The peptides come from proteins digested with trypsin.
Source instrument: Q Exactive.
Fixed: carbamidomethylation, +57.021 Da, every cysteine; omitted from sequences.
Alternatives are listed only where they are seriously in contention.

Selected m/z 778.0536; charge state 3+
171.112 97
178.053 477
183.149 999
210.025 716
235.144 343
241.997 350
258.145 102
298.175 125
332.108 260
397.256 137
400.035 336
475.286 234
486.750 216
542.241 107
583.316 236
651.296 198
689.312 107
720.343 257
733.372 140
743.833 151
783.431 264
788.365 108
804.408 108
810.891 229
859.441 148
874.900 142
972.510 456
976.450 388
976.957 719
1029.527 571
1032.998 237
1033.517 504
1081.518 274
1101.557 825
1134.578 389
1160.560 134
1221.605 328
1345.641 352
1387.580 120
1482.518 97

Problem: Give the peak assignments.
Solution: y4 at 475.286; y6 at 733.372; y7 at 804.408; y9 at 972.510; y9^2 at 486.750; y10 at 1029.527; y11 at 1160.560; y13 at 1345.641; y18^2 at 976.450; y19^2 at 1032.998; y20^2 at 1081.518; b2 at 171.112; y2-H2O at 258.145; b14-H2O^2 at 720.343; int PLS at 298.175; int SED at 332.108; int PLSED at 542.241; int PLSEDF at 689.312; y18^2 isotope at 976.957

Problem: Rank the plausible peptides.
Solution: VAPLSEDFKGQMGPAAEEAKQ[Deamidated]K
How sure: secure